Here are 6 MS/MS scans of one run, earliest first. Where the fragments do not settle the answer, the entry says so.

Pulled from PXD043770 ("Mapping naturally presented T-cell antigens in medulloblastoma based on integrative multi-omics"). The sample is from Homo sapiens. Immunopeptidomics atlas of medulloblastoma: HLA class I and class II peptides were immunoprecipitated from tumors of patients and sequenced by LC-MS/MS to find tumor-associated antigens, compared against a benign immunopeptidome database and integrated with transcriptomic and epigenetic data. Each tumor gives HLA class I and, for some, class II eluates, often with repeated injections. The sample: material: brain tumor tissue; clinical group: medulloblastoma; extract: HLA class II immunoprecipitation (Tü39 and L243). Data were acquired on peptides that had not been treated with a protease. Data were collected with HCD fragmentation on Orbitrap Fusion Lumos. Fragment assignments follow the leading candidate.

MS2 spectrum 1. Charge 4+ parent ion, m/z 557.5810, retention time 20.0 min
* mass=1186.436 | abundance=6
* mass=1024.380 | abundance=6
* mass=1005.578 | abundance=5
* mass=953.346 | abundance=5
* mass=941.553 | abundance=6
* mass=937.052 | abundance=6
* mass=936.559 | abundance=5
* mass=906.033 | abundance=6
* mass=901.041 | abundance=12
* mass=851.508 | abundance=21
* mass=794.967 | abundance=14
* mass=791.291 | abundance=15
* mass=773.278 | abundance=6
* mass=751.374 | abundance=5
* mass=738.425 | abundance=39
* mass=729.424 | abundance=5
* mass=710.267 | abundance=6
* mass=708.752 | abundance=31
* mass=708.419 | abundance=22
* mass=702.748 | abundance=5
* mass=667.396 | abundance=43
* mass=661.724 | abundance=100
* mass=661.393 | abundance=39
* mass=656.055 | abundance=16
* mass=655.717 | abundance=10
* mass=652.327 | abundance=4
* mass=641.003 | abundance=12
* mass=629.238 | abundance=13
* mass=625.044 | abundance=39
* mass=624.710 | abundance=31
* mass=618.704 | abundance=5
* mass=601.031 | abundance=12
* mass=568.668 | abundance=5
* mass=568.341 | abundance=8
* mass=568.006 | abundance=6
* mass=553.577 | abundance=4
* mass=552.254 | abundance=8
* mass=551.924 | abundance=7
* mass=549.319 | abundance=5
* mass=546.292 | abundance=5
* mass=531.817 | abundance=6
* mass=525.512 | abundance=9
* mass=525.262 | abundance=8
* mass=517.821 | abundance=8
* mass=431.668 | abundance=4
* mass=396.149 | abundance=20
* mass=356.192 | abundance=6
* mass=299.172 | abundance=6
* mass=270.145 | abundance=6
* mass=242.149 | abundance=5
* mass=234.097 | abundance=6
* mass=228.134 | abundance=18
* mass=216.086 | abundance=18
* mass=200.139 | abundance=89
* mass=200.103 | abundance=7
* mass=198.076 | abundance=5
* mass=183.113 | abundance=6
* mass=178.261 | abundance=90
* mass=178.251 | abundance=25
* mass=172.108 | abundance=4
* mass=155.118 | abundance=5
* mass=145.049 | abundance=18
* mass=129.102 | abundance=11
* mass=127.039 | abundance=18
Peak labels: 738.43 -> y(13)++, 794.97 -> y(14)++, 851.51 -> y(15)++, 568.01 -> y(15)+++, 901.04 -> y(16)++, 601.03 -> y(16)+++, 936.56 -> y(17)++, 624.71 -> y(17)+++, 667.40 -> y(18)+++, 228.13 -> b(2), 356.19 -> b(3), 129.10 -> y(1)-H2O, 729.42 -> y(13)-H2O++, 200.14 -> a(2), 299.17 -> internal QAV, 568.34 -> y(15)+++ M+1, 625.04 -> y(17)+++ M+1, 937.05 -> y(17)++ M+1
Possible identities:
1. NIQAVLLPKKTESHHKAKGK: 90%
Modifications: none; Explained intensity: 37%; Bond coverage: 6 of 19; Neutral mass: 2226.295 Da; Residues whose order the peaks leave open: N1-I2, P8-K20

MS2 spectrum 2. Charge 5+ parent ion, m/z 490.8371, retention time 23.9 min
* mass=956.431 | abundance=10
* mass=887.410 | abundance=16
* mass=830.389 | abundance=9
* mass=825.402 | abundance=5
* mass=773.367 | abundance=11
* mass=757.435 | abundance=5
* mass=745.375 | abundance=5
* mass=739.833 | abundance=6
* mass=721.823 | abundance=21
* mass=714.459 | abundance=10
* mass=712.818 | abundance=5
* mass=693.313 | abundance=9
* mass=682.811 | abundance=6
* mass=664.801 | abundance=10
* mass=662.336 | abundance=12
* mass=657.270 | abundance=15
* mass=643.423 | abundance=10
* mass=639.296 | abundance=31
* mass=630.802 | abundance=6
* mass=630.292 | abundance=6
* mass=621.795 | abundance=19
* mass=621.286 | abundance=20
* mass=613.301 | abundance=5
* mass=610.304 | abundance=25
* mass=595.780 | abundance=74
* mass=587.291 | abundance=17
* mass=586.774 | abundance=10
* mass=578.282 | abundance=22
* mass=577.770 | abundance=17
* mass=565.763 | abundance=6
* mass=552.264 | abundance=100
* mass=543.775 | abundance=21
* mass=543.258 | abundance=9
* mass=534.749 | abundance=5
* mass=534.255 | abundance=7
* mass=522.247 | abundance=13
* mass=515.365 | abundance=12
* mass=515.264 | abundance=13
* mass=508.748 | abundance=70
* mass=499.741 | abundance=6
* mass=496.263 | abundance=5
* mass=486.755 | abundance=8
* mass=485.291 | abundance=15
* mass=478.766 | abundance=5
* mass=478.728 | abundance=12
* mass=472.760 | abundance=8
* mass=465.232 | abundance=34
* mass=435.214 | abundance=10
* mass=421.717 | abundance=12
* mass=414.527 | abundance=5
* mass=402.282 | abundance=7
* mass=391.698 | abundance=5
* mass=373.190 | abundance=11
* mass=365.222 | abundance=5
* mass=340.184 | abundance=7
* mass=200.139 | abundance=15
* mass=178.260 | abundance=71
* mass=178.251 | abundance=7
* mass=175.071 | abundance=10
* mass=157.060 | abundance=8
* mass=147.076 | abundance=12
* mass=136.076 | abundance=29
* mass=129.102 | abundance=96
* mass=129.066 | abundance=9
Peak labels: 340.18 -> y(6)++, 421.72 -> y(7)++, 465.23 -> y(8)++, 508.75 -> y(9)++, 552.26 -> y(10)++, 595.78 -> y(11)++, 639.30 -> y(12)++, 682.81 -> y(13)++, 739.83 -> y(15)++, 200.14 -> b(2), 486.76 -> b(9)++, 515.26 -> b(10)++, 543.78 -> b(11)++, 587.29 -> b(12)++, 630.80 -> b(13)++, 662.34 -> y(6)-NH3, 825.40 -> y(7)-NH3, 499.74 -> y(9)-H2O++, 543.26 -> y(10)-H2O++, 586.77 -> y(11)-H2O++, 630.29 -> y(12)-H2O++, 578.28 -> b(12)-H2O++, 621.80 -> b(13)-H2O++, 147.08 -> internal SS-CO, 157.06 -> internal SS-H2O, 175.07 -> internal SS, 496.26 -> internal PRNQ, 610.30 -> internal PRNQGG, 136.08 -> Y immonium
Possible identities:
1. AKPRNQGGYGGSSSSSSYGSGRRF: 90%
Modifications: none; Explained intensity: 55%; Bond coverage: 11 of 23; Neutral mass: 2449.149 Da; Residues whose order the peaks leave open: A1-K2, P3-Y9, G19-F24

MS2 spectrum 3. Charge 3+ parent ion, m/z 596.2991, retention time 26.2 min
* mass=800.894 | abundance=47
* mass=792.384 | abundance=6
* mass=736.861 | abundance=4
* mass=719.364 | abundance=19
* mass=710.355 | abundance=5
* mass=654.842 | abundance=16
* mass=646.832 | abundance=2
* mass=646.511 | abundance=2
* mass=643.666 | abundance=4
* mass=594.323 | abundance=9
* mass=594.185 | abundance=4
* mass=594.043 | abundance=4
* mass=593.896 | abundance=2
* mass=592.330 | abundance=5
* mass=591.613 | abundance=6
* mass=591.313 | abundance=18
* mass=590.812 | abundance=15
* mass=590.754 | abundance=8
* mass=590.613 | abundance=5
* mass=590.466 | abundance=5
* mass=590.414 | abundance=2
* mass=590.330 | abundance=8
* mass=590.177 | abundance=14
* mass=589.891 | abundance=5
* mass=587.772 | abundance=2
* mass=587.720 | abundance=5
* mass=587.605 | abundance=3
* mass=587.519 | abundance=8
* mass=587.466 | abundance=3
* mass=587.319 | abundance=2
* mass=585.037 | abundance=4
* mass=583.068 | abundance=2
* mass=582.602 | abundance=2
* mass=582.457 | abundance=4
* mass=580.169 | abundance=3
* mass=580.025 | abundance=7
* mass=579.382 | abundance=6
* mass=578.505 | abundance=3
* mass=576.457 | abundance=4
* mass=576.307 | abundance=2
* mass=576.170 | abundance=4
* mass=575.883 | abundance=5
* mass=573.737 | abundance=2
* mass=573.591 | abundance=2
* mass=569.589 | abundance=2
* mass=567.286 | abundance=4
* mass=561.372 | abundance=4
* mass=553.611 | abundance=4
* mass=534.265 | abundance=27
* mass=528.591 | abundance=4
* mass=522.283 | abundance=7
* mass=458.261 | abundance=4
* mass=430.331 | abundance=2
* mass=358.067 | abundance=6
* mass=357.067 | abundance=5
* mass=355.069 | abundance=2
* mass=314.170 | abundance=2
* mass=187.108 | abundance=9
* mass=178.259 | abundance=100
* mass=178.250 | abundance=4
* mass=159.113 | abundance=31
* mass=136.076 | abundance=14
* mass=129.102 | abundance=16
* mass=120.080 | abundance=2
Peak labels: 522.28 -> y(9)++, 590.81 -> y(10)++, 654.84 -> y(11)++, 719.36 -> y(12)++, 800.89 -> y(13)++, 534.27 -> y(13)+++, 567.29 -> y(14)+++, 187.11 -> b(2), 710.36 -> y(12)-H2O++, 792.38 -> y(13)-NH3++, 159.11 -> a(2), 136.08 -> Y immonium, 591.31 -> y(10)++ M+1
Possible identities:
1. SVYEQHESTPLRGRQ: 90%
Modifications: none; Explained intensity: 40%; Bond coverage: 6 of 14; Neutral mass: 1785.875 Da; Residues whose order the peaks leave open: E7-Q15

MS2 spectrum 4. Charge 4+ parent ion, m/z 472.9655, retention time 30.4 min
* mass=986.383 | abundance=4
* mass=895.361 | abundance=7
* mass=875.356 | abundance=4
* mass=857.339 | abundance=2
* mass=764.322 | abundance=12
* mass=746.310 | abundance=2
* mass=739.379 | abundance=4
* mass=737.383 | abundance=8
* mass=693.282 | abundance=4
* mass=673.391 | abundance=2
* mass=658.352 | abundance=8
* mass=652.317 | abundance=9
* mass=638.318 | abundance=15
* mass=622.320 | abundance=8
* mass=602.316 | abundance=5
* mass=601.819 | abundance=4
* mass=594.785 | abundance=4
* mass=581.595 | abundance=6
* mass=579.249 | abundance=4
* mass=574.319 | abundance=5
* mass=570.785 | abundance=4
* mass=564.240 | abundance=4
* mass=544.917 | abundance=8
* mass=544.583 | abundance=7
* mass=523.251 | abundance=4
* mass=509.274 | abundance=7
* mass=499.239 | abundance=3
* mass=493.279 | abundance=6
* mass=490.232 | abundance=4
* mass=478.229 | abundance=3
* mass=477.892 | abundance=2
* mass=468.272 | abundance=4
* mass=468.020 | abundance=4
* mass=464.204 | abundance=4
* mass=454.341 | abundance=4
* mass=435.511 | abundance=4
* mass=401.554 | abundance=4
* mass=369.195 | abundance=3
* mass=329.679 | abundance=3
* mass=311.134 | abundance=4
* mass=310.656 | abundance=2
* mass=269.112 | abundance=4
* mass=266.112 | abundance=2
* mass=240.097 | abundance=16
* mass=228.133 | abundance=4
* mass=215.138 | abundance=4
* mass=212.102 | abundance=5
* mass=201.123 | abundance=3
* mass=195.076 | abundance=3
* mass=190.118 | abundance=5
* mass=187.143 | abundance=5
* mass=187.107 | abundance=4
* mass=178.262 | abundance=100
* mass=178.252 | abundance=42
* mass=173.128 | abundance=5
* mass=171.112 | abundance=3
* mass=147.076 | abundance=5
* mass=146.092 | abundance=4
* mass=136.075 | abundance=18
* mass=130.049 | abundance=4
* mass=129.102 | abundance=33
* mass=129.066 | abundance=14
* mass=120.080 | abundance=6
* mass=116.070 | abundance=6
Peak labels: 509.27 -> y(4), 638.32 -> y(5), 737.38 -> y(6), 369.20 -> y(6)++, 499.24 -> y(8)++, 477.89 -> y(11)+++, 544.58 -> y(13)+++, 129.10 -> y(1)-H2O, 574.32 -> y(5)-CH4SO, 310.66 -> y(5)-H2O++, 673.39 -> y(6)-CH4SO, 490.23 -> y(8)-H2O++, 240.10 -> b(2)-H2O, 311.13 -> b(3)-H2O, 875.36 -> b(7)-NH3, 136.08 -> Y immonium, 478.23 -> y(11)+++ M+1, 544.92 -> y(13)+++ M+1
Possible identities:
1. EQAERYDEMVESM[Oxidation]KK: 90%
Modifications: oxidation on M13; Explained intensity: 29%; Bond coverage: 6 of 14; Neutral mass: 1887.833 Da; Residues whose order the peaks leave open: E1-Q2, A3-E4, R5-D7, E8-M9, S12-K15

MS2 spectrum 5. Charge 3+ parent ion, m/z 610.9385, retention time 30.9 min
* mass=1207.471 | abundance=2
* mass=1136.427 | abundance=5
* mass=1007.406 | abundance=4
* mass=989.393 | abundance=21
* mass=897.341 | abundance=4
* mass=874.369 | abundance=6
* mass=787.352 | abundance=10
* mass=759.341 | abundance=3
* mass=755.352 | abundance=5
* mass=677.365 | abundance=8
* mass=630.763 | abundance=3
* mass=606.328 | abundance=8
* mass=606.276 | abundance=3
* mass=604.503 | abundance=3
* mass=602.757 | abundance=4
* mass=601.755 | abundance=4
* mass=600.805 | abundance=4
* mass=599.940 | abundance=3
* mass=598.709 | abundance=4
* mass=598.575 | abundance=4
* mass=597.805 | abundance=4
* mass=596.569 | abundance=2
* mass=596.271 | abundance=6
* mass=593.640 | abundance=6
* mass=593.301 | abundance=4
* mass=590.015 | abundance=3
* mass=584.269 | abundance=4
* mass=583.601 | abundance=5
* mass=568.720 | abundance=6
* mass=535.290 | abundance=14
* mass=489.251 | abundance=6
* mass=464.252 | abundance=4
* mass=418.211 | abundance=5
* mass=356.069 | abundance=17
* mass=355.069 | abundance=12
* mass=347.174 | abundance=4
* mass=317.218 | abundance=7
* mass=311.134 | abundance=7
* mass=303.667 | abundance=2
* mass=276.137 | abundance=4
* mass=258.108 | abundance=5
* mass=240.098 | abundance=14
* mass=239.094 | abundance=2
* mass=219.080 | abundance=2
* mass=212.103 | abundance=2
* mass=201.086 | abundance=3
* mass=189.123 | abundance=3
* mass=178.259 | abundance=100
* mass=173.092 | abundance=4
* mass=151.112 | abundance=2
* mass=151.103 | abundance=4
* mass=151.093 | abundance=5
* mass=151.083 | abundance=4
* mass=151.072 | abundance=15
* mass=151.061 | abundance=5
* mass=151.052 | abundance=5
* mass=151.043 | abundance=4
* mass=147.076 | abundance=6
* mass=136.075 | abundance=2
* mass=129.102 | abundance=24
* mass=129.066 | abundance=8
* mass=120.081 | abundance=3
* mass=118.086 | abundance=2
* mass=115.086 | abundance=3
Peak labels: 118.09 -> y(1), 189.12 -> y(2), 317.22 -> y(3), 606.33 -> y(6), 303.67 -> y(6)++, 677.37 -> y(7), 787.35 -> y(14)++, 258.11 -> b(2), 1007.41 -> b(8), 755.35 -> y(14)-CH4SO++, 240.10 -> b(2)-H2O, 311.13 -> b(3)-H2O, 759.34 -> b(6)-H2O, 874.37 -> b(7)-H2O, 989.39 -> b(8)-H2O, 1136.43 -> b(9)-H2O, 568.72 -> b(9)-H2O++, 1207.47 -> b(10)-H2O, 418.21 -> internal SAMK, 136.08 -> Y immonium
Possible identities:
1. EQAERYDDM[Oxidation]ASAMKAV: 90%
Modifications: oxidation on M9; Explained intensity: 27%; Bond coverage: 7 of 15; Neutral mass: 1829.794 Da; Residues whose order the peaks leave open: E1-Q2, A3-D8, S11-M13

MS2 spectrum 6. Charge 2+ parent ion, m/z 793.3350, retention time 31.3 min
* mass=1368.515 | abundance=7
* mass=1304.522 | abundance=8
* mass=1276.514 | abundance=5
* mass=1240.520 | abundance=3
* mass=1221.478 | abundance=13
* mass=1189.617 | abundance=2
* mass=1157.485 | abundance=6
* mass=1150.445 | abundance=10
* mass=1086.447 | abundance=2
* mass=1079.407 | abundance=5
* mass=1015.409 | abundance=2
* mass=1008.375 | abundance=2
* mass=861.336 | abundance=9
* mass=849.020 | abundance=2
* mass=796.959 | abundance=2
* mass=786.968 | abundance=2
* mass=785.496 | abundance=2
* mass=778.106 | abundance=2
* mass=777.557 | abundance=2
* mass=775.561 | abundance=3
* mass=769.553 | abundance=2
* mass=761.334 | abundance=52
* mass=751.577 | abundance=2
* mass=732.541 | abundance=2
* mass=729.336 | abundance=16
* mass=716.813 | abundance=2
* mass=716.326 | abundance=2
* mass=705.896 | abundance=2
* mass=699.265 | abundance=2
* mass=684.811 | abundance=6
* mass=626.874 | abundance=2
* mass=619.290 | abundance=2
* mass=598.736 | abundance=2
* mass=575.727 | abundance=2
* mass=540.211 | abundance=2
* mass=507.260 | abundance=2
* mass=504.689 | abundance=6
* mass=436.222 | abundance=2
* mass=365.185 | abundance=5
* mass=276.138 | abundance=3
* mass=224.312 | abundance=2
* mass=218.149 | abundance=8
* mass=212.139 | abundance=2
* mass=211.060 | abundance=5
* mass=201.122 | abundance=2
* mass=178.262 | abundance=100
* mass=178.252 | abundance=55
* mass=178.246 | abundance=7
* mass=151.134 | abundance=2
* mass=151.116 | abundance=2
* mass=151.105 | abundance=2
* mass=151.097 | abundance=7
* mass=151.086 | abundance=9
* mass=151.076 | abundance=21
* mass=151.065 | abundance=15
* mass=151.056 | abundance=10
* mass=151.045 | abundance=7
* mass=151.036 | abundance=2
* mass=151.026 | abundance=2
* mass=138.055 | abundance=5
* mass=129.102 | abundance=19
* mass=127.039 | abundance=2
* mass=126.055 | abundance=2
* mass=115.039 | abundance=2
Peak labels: 218.15 -> y(2), 365.19 -> y(3), 436.22 -> y(4), 861.34 -> b(7), 1150.45 -> b(10), 575.73 -> b(10)++, 1221.48 -> b(11), 1368.52 -> b(12), 201.12 -> y(2)-NH3, 1304.52 -> b(12)-CH4SO, 761.33 -> precursor-CH4SO++
Possible identities:
1. [Gln->pyro-Glu]-QAERYDDMASAM[Oxidation]KA: 65%
2. [Gln->pyro-Glu]-QAERYDDMSAAM[Oxidation]KA: 15%
3. [Gln->pyro-Glu]-QAERYDDM[Oxidation]ASAMKA: 5%
Neutral mass: 1584.655 Da